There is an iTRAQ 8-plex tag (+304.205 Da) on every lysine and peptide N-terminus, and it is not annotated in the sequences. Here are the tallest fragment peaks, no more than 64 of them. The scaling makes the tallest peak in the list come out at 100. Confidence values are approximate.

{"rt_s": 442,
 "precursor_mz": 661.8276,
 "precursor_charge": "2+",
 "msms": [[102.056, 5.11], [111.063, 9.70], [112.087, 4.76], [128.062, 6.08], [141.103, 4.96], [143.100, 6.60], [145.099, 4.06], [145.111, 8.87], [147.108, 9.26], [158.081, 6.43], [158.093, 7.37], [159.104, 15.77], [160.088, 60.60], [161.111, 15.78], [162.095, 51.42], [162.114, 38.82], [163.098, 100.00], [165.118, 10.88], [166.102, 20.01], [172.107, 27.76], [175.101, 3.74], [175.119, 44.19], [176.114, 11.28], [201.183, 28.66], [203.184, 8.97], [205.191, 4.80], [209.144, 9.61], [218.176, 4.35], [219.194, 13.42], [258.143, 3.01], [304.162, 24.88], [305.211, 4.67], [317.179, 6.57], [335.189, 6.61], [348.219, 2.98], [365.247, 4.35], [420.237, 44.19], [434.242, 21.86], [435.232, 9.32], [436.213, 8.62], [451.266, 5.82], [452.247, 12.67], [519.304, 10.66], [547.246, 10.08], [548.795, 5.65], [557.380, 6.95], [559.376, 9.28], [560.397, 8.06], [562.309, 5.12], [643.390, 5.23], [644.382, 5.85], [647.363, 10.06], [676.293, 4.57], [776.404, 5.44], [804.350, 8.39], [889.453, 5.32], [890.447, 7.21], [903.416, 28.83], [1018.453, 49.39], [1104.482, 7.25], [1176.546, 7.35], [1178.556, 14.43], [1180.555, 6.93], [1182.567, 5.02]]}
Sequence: DVQENEER
Confidence: confident
Alternatives: -
Mods: only the fixed ones | Calculated mass: 1321.6417 Da | Mass error: -0.8 ppm | Explained intensity: 24% | Backbone bonds with an ion: 7 of 7
Ion assignments: [(175.119, "y1"), (420.237, "b1"), (903.416, "y7"), (304.162, "y2"), (519.304, "b2"), (547.246, "y4"), (647.363, "b3"), (804.350, "y6"), (158.093, "y1-NH3"), (890.447, "b5"), (776.404, "b4"), (102.056, "imm. E"), (112.087, "imm. R-NH3"), (305.211, "intact tag"), (676.293, "y5")]

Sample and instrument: In terms of species, the sample is from Acanthochromis polyacanthus. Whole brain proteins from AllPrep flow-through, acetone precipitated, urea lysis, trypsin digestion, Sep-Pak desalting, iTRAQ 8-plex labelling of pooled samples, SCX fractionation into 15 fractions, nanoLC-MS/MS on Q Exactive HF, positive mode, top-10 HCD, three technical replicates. Conditions of this sample: material: whole brain; time: juvenile, 5 weeks old; extract: protein, tryptic peptides, SCX fractionated; mixed channels: control and elevated CO2 (short-term, long-term, inter-generational) for sensitive and tolerant parental phenotypes. Proteolysis was carried out with trypsin. MS used: Q Exactive HF.